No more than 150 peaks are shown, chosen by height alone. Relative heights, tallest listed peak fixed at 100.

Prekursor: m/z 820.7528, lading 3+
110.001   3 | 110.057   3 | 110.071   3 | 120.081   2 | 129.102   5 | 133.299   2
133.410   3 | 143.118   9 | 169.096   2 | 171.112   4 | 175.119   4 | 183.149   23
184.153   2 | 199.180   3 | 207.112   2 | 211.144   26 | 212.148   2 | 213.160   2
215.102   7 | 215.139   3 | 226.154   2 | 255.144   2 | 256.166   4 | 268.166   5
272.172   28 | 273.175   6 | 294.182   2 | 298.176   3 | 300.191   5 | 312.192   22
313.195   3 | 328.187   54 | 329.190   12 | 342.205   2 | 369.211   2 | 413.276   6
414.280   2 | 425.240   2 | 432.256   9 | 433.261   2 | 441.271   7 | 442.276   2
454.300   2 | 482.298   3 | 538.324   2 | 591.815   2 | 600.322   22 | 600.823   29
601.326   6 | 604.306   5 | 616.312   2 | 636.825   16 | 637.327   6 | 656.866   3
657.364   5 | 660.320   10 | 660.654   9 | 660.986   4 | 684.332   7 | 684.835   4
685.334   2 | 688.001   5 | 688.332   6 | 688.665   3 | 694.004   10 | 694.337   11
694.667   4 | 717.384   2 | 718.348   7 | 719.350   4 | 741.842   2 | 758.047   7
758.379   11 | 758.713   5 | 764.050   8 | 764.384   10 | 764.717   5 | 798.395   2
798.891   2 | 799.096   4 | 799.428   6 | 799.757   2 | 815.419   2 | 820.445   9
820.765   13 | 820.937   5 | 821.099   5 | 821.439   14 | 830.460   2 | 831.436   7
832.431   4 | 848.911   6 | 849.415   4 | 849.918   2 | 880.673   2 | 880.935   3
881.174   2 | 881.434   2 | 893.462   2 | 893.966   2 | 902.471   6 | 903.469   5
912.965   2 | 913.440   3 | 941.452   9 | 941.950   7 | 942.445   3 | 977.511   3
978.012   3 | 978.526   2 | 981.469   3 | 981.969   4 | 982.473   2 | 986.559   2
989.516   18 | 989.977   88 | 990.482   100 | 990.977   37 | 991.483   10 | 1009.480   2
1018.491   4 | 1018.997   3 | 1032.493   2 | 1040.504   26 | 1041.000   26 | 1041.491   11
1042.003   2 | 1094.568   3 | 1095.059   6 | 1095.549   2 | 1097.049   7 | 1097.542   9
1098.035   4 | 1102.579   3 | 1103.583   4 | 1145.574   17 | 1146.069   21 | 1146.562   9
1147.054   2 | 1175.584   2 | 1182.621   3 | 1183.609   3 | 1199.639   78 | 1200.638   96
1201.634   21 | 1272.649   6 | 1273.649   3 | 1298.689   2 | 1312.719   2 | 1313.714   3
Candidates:
1) AVPLTPGQTLDMEAYRNMLSPR - confident
Mass error: +2.6 ppm | Backbone bonds with an ion: 11 of 21 | Protein: Cysteine desulfurase (Amuc_0193, B2UM88) | Location: 143-164 | Neutral mass: 2459.237 Da
Peak assignments: y17++ M+1 990.482, y17++ 989.977, y17++ M+2 990.977, y2 272.172, y18++ 1040.504, y18++ M+1 1041.000, PLT internal 312.192, y20++ M+1 1146.069, y20++ 1145.574, y17++ M+3 991.483, y20+++ M+1 764.384, y20++ M+2 1146.562, y19++ M+1 1097.542, a2 143.118, y16++ 941.452, y20+++ 764.050, y16++ M+1 941.950, y11++ 684.332, y19++ 1097.049, y2 M+1 273.175, y14++ 848.911, y20+++ M+2 764.717, b3 268.166, y11++ M+1 684.835, y14++ M+1 849.415, y1 175.119, y19++ M+2 1098.035, b2 171.112, y17-NH3++ M+1 981.969, y17-NH3++ 981.469, LSP internal 298.176, y16++ M+2 942.445, PLT internal M+1 313.195, b5 482.298, PLT-H2O internal 294.182, y13++ 798.395, LTPG internal 369.211, y17-NH3++ M+2 982.473, y14++ M+2 849.918, y20++ M+3 1147.054, y12++ 741.842, y13++ M+1 798.891, a5 454.300, y2-NH3 255.144, y11++ M+2 685.334
Likely co-fragmented peptide: VDIIPISALNGDGISR, 2+, precursor 820.46. Ions: b2 215.102, b3 328.187, y4 432.256, b4 441.271, b5 538.324, y6 604.306, y7 718.348, y8 831.436, y9 902.471, y11 1102.579, y12 1199.639, y13 1312.719

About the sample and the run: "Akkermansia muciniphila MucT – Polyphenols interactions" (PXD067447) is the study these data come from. The sample originates from Akkermansia muciniphila ATCC BAA-835. Sample conditions: strain: MucT (ATCC BAA-835); material: cells; medium: basal medium; treatment: vehicle control; time: 21 h. The peptides result from digestion with trypsin. The spectra come from Orbitrap Exploris 480, and fragmentation was by HCD.